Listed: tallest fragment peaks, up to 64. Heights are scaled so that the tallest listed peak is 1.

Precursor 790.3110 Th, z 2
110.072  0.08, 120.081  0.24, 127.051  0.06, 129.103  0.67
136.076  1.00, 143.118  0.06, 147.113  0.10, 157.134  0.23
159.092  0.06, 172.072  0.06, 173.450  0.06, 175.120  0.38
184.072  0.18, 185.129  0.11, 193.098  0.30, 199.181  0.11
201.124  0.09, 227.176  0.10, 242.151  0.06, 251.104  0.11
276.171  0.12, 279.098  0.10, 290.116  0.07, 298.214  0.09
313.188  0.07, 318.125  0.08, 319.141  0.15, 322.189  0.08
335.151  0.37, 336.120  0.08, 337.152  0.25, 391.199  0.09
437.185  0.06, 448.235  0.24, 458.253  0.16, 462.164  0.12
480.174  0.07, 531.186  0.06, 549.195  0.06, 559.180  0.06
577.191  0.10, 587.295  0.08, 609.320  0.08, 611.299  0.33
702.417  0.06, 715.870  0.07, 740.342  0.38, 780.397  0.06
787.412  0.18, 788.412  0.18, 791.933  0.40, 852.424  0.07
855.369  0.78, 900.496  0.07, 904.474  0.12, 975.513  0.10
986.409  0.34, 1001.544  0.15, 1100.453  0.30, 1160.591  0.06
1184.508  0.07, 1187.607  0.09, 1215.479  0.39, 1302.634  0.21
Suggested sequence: GSGYDNMDEYIC(cam)R
Reliability: 99%
Modified residues: carbamidomethylation on C12; Molecular formula: C64H94N18O25S2; Matched intensity: 49%; Backbone bonds with an ion: 9 of 12; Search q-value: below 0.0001; Neutral mass: 1578.607 Da; Order not shown by the fragments: G1-Y4
Ions assigned: b2-18 (127.051), immonium Y (136.076), y1 (175.120), b3-18 (184.072), int YD-28 (251.104), int YD (279.098), y2-17 (318.125), y2 (335.151), int GYD (336.120), int YIC(cam) (437.185), y3 (448.235), b5-18 (462.164), b5 (480.174), b6-17 (577.191), y4 (611.299), y5 (740.342), y6 (855.369), y7 (986.409), y8 (1100.453), y9 (1215.479)

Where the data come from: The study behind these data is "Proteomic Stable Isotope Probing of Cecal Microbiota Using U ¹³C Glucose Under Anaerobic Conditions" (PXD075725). Recorded for this sample: organism: mouse cecal microbiota; treatment: 100% U-13C glucose labelling; medium: deoxygenated M9 medium with 0.3 g/L sodium thioglycolate; setting: anaerobic incubation. The protease used was trypsin. For these measurements the instrument was Orbitrap Fusion Lumos and fragmentation was done by HCD.